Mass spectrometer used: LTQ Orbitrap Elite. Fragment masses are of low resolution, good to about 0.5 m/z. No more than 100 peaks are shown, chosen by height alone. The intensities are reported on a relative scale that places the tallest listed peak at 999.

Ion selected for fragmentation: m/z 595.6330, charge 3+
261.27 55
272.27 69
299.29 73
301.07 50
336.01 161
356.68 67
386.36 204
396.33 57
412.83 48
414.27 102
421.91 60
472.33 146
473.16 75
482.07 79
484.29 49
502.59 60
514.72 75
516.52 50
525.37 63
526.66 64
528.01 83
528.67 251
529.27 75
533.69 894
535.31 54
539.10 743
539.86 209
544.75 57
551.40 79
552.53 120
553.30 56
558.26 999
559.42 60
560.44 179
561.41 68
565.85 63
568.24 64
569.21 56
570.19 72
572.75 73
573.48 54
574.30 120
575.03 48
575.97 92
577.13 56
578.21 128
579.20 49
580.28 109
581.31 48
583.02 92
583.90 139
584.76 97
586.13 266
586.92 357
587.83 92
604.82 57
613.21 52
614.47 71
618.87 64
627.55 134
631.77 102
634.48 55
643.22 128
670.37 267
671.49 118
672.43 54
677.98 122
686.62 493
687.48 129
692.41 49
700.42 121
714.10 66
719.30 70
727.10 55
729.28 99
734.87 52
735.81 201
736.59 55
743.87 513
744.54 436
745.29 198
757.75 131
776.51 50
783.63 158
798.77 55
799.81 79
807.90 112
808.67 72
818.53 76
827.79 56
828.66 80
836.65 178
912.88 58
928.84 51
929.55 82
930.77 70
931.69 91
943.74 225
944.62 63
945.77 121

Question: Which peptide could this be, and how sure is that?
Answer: LGKDSNNLC[Carbamidomethyl]LHFNPR - very high, 99%

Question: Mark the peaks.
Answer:
- y2, 272.27
- b3, 299.29
- y5^2, 336.01
- y3, 386.36
- b4, 414.27
- y7^2, 472.33
- y4, 533.69
- y13^3, 539.10
- y14^3 or b10^2, 558.26
- y9^2, 586.13
- y10^2, 643.22
- y5, 670.37
- y5 iso1, 671.49
- y11^2, 686.62
- b12^2, 700.42
- y12^2, 743.87
- b13^2, 757.75
- y6, 783.63
- y14^2, 836.65
- y7, 943.74
- y7 iso1, 944.62

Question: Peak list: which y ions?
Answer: y2, y3, y4, y5, y6, y7, y9, y10, y11, y12, y13 and y14.